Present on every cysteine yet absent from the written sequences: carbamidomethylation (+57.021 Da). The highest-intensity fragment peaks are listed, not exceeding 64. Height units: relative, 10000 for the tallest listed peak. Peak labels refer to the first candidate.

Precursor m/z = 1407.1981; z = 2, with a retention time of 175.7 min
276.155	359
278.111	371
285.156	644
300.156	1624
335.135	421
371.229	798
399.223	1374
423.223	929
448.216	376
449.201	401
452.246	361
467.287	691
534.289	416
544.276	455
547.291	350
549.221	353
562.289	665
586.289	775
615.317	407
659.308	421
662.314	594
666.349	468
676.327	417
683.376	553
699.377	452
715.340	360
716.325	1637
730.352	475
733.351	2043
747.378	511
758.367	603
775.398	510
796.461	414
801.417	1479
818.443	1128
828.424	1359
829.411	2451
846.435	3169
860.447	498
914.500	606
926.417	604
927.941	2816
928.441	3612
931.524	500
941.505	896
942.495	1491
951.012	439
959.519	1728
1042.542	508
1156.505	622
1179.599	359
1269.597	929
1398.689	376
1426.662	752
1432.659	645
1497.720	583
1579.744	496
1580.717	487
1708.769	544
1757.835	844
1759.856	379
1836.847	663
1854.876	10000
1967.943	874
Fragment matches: 276.155: y2 +EK; 423.223: y3 +F; 586.289: y4 +Y; 699.377: y5 +L; 828.424: y6 +E; 1042.542: y8 +LT; 1179.599: y9 +H; 1426.662: y11 +SC; 1497.720: y12 +A; 1757.835: y14 +PY; 1854.876: y15 +P; 927.941: y15^2; 1967.943: y16 +L; 300.156: b3 +ALD; 399.223: b4 +V; 562.289: b5 +Y; 676.327: b6 +N; 733.351: b7 +G; 846.435: b8 +L; 959.519: b9 +L; 1269.597: b22^2; 1836.847: y15-H2O; 544.276: b5-H2O; 659.308: b6-NH3; 715.340: b7-H2O; 716.325: b7-NH3; 829.411: b8-NH3; 941.505: b9-H2O; 942.495: b9-NH3; 371.229: a4; 534.289: a5; 818.443: a8; 931.524: a9; 1398.689: prec-NH3^2; 278.111: internal-YN; 285.156: internal-NGL; 335.135: internal-YNG; 448.216: internal-YNGL; 928.441: y15^2 isotope
Interpretation: ALDVYNGLLPPYASCHLTELYFEK
Confidence: 0.99
Modified residues: only the fixed ones | Chemical formula: C131H193N29O38S | Calculated monoisotopic mass: 2812.3782 Da | Mass error: +1.2 ppm | From protein: Prostatic acid phosphatase (ACP3, P15309) | Neutral mass: 2812.382 Da

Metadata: Biological source: Homo sapiens. Recorded for this sample: material: FFPE prostate tissue; extract: whole cell protein extract; method: super-SILAC spike-in, SAX fractionation, Q Exactive. Fragmentation type: HCD.